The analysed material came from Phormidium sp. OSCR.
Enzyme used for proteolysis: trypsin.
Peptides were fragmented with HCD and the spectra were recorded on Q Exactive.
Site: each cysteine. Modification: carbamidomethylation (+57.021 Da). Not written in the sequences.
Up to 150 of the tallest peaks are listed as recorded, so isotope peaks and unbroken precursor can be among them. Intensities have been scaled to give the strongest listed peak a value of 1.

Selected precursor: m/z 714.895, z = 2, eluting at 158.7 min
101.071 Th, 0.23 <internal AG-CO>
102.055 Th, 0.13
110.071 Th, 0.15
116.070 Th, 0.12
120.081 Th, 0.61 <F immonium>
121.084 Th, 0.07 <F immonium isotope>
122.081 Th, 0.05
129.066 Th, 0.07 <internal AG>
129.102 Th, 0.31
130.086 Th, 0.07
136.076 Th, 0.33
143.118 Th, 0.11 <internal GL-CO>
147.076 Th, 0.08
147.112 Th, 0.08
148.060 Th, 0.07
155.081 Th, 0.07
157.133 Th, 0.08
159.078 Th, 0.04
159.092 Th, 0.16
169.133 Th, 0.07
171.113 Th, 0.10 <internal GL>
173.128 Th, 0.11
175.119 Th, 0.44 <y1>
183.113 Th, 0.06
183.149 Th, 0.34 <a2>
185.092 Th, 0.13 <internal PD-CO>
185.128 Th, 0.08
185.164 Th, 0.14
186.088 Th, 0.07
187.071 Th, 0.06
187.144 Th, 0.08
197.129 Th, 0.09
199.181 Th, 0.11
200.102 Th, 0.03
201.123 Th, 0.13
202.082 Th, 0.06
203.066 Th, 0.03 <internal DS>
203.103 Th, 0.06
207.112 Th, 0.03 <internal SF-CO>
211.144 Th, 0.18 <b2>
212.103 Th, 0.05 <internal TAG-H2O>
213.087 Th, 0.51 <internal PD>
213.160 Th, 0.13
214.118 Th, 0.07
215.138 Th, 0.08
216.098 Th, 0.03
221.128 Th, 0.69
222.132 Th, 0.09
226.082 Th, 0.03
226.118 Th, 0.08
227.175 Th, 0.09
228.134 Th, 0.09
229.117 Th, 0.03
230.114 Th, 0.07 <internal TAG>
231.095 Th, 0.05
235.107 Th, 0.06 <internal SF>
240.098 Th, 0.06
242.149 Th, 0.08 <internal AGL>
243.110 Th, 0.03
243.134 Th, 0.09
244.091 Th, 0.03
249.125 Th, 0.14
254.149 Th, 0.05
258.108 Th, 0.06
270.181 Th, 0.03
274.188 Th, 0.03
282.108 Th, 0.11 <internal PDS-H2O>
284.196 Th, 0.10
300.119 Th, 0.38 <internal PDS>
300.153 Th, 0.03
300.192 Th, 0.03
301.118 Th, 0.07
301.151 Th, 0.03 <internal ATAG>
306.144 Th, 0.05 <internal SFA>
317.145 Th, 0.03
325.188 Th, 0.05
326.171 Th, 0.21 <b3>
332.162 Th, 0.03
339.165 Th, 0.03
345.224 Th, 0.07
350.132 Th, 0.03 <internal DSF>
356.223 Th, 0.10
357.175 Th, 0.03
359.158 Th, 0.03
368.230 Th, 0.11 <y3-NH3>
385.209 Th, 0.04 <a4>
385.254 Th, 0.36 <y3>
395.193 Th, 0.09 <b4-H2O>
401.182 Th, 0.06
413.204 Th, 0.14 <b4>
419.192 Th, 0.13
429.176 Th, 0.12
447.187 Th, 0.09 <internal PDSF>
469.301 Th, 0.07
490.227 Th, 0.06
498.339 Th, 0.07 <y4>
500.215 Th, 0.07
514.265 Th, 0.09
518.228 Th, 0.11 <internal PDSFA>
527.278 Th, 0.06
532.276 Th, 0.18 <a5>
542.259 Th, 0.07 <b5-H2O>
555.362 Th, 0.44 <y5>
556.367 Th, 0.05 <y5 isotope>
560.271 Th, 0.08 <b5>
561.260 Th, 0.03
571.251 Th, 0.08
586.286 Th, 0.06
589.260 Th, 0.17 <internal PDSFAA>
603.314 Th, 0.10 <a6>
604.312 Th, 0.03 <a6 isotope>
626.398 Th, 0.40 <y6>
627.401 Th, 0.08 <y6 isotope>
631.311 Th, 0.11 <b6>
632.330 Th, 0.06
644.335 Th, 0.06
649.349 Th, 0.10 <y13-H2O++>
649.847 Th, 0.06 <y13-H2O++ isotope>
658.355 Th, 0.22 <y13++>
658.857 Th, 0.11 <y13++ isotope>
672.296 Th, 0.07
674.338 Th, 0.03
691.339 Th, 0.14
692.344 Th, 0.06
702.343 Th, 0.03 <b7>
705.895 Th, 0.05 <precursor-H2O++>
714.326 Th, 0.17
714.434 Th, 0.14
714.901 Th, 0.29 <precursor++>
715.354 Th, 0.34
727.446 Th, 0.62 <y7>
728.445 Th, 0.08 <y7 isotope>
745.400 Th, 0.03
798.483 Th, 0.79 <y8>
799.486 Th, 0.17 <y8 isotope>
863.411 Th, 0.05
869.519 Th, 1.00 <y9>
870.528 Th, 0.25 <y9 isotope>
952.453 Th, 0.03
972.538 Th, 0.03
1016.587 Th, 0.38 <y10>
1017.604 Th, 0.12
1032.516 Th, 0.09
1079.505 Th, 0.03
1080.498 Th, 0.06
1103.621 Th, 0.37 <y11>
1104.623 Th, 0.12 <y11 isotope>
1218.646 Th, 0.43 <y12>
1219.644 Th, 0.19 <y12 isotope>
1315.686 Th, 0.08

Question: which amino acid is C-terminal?
Residue: arginine (R).

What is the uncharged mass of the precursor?
With 1.00728 as the proton mass, (m/z − 1.00728) × 2 = 1427.775 Da.

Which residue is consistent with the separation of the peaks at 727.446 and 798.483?
The two peaks differ by 71.037; this matches alanine (A), residue mass 71.037.

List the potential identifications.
{"LPDSFAATAGLPIR": 0.99}

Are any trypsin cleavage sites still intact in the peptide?
No, none.

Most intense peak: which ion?
mz=869.519; ion=y9; description=the last 9 residues (AATAGLPIR), charge 1+

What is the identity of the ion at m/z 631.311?
The ion observed at m/z 631.311 is b6. It represents the first 6 residues (LPDSFA), charge 1+.